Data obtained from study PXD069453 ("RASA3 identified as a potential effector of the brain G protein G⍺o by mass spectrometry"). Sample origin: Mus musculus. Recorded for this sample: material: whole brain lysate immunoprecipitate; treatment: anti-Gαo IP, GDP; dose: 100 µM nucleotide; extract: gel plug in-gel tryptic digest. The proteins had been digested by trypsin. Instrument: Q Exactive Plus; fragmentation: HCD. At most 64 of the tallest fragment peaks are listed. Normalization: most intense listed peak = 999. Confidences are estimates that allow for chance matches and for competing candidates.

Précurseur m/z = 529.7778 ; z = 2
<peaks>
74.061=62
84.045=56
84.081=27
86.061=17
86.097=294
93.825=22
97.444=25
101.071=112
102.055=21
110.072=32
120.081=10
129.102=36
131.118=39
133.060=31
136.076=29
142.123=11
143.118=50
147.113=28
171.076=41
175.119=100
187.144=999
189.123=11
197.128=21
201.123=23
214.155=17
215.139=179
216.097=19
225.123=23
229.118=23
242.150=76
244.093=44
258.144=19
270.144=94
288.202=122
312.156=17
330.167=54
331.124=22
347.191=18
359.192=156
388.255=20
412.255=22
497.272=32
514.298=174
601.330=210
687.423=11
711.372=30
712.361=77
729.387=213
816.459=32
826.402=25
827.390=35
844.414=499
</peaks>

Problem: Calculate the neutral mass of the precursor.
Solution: Computed: 1057.541 Da. Method: (m/z − 1.00728) × 2.

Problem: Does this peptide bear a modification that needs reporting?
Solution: The answer is no.

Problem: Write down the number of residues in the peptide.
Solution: It has 9 residues.

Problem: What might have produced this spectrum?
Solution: TLDQSPELR, probability 99%

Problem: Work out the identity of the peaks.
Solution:
74.06 a1
84.05 imm E-H2O
86.10 imm L/I
101.07 imm Q
102.06 imm E
175.12 y1
187.14 a2
197.13 b2-H2O
201.12 int LD-CO
215.14 b2
216.10 int QS
229.12 int LD
244.09 int DQ
288.20 y2
312.16 b3-H2O
330.17 b3
331.12 int DQS
497.27 y4-NH3
514.30 y4
601.33 y5
711.37 y6-H2O
712.36 y6-NH3
729.39 y6
826.40 y7-H2O
827.39 y7-NH3
844.41 y7

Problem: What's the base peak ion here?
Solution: For m/z 187.144, the assignment is a2: the first 2 residues (TL), charge 1+, minus CO.

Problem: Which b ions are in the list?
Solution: b2 and b3.

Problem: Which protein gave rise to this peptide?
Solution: Serine/threonine-protein kinase mTOR (Mtor, Q9JLN9), residues 1162 to 1170.